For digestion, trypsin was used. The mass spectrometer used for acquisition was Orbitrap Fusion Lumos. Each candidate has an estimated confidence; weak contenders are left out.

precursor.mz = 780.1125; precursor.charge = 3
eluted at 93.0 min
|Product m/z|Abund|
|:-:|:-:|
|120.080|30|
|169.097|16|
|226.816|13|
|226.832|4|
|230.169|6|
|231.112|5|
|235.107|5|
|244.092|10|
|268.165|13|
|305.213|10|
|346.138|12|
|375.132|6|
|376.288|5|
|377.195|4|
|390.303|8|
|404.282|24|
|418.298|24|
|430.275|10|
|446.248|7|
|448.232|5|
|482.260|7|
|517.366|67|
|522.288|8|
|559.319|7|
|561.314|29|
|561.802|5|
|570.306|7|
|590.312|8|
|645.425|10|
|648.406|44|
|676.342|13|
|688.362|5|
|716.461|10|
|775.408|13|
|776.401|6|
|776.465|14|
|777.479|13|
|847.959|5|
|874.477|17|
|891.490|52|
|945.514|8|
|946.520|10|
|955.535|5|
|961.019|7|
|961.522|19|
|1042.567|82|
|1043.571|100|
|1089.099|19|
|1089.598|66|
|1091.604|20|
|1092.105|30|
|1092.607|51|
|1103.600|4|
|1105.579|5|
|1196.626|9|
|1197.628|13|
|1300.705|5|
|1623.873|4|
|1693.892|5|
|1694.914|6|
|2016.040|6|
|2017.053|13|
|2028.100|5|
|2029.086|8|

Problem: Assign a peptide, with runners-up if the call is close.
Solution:
* (+304.21)-IVQAMEEIK(+304.21)EELAAR (almost certain)

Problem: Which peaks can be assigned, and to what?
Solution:
- b2, 517.366
- b1, 418.298
- b3, 645.425
- b4, 716.461
- b11-NH3++, 946.520
- whole tag, 305.213
- y4, 430.275
- a1, 390.303
- y5, 559.319
- y14++, 961.019
- b7, 1105.579
- y12, 1693.892
- y6, 688.362
Likely co-fragmented peptide: (+304.21)-VLMQDFTGVPAVVDLAAMR (3+, m/z 779.76): y3 377.195, y4 448.232, y5 561.314, b3 648.406, y6 676.342, y7 775.408, b4 776.465, y8 874.477, b5 891.490, y9 945.514, y10 1042.567, b8 1196.626